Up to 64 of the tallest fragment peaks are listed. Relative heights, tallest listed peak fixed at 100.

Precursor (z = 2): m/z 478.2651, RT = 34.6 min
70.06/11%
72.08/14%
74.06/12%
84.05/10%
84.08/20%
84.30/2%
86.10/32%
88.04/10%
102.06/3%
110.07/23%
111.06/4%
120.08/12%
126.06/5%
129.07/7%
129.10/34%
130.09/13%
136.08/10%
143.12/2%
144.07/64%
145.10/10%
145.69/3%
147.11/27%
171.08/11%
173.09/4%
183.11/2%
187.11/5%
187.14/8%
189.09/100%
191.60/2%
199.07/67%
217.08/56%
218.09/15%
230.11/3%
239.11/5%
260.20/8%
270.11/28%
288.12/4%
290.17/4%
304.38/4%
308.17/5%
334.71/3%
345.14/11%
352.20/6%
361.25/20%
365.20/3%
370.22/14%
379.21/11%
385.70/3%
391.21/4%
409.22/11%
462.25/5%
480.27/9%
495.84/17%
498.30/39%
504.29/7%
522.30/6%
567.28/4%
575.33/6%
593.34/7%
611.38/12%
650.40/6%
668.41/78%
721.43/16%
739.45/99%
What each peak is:
147.11: y1 +K
260.20: y2 +L
361.25: y3 +T
498.30: y4 +H
611.38: y5 +I
668.41: y6 +G
334.71: y6^2
739.45: y7 +A
370.22: y7^2
217.08: b2 +DT
288.12: b3 +A
345.14: b4 +G
129.10: y1-H2O
130.09: y1-NH3
650.40: y6-H2O
721.43: y7-H2O
199.07: b2-H2O
270.11: b3-H2O
88.04: a1
189.09: a2
129.07: int AG
145.10: int TA-CO
173.09: int TA
230.11: int TAG
239.11: int HT
308.17: int GIH
352.20: int IHT
379.21: int AGIH
409.22: int GIHT
74.06: imm(T)
84.08: imm(K-NH3)
86.10: imm(L/I)
110.07: imm(H)
Best candidate: DTAGIHTLK
Posterior probability: 99%
Also possible: nothing close
Molecular formula: C41H70N12O14 | Error: +2.3 ppm | Cleavages seen: 7 of 8 | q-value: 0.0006 | Protein match: Sulfate transporter (SLC26A2, P50443) | Observed mass: 954.516 Da

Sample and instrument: The sample was prepared from Homo sapiens. Sample conditions: extract: MHC class I immunoprecipitated peptides. Prep note: protease digestion skipped. MS used: orbitrap.